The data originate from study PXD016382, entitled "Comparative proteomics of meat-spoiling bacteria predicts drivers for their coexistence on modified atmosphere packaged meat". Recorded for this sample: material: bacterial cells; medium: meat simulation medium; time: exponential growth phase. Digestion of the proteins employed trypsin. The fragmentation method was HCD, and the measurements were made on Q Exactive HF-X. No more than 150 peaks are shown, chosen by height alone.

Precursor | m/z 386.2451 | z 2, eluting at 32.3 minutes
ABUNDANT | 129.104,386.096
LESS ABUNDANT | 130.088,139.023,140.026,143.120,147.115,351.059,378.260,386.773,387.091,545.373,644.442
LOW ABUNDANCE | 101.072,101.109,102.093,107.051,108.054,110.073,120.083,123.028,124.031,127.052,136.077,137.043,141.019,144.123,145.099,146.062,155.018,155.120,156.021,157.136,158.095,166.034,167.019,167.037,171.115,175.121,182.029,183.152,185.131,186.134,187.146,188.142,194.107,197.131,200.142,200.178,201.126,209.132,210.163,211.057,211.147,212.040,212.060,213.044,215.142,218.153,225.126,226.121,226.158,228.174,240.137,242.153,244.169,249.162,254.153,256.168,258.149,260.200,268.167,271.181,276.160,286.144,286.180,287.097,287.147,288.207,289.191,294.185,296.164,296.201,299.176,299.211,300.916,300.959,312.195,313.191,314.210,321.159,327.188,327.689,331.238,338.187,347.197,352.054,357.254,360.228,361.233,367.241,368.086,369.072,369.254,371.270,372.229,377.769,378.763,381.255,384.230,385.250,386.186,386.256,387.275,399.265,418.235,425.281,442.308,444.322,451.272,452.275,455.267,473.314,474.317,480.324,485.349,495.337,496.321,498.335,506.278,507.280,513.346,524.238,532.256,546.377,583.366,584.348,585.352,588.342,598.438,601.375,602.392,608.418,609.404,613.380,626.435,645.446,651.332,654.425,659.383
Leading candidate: (+57.02)-LQIAAAK [high]
Modified residues: carbamidomethylation on the N-terminus
Chemical formula: C34H62N10O10
Theoretical neutral mass: 770.4650 Da
Bonds covered: 6 of 6
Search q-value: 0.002
Measured neutral mass: 770.476 Da
Explained peaks: 147.115 -> y1 +K, 218.153 -> y2 +A, 289.191 -> y3 +A, 360.228 -> y4 +A, 473.314 -> y5 +I, 601.375 -> y6 +Q, 171.115 -> b1 +(+57.02)-L, 299.176 -> b2 +Q, 129.104 -> y1-H2O, 130.088 -> y1-NH3, 200.142 -> y2-H2O, 201.126 -> y2-NH3, 584.348 -> y6-NH3, 143.120 -> a1, 271.181 -> a2, 256.168 -> IAA internal, 313.191 -> QIA internal, 384.230 -> QIAA internal, 101.072 -> immonium Q, 101.109 -> immonium K, 144.123 -> a1 isotope, 361.233 -> y4 isotope, 474.317 -> y5 isotope, 585.352 -> y6-NH3 isotope